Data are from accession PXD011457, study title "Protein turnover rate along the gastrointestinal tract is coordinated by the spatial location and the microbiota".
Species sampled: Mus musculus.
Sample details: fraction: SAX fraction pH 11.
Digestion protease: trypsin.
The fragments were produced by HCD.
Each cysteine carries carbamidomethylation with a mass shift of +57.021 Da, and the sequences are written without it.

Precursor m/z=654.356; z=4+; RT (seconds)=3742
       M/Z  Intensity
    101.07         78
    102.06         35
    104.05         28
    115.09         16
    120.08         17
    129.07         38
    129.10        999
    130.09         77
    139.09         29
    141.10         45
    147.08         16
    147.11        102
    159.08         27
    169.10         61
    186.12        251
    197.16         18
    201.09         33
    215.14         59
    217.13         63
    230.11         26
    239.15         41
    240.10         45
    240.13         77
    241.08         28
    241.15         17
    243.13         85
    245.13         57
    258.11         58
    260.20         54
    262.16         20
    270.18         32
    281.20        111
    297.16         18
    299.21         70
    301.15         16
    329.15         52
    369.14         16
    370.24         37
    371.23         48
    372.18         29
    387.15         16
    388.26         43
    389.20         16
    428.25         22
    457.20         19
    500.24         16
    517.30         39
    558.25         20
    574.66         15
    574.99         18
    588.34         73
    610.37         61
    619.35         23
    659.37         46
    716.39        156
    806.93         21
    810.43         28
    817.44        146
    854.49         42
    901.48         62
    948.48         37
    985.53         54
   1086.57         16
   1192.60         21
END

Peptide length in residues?
Residue count: 23.

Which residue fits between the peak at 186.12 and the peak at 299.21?
Difference 113.09, in line with leucine or isoleucine (L/I) (residue mass 113.08).

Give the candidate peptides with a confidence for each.
- GKLEEQKPERVKPFMTGAAEQIK (99%)

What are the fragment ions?
147.11 (y1 +K), 260.20 (y2 +I), 388.26 (y3 +Q), 517.30 (y4 +E), 588.34 (y5 +A), 659.37 (y6 +A), 716.39 (y7 +G), 817.44 (y8 +T), 948.48 (y9 +M), 1192.60 (y11 +PF), 901.48 (y16(2+)), 810.43 (y21(3+)), 186.12 (b2 +GK), 299.21 (b3 +L), 428.25 (b4 +E), 129.10 (y1-H2O), 130.09 (y1-NH3), 370.24 (y3-H2O), 371.23 (y3-NH3), 169.10 (b2-NH3), 281.20 (b3-H2O), 141.10 (b3-H2O(2+)), 230.11 (internal TGA), 301.15 (internal TGAA), 329.15 (internal AEQ), 369.14 (internal EEQ-H2O), 372.18 (internal LEE), 387.15 (internal EEQ), 500.24 (internal LEEQ), 610.37 (internal PERVK), 101.07 (imm. Q), 102.06 (imm. E), 104.05 (imm. M), 120.08 (imm. F)

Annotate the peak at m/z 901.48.
m/z 901.48 is identified as y16(2+), representing the last 16 residues (PERVKPFMTGAAEQIK), charge 2+.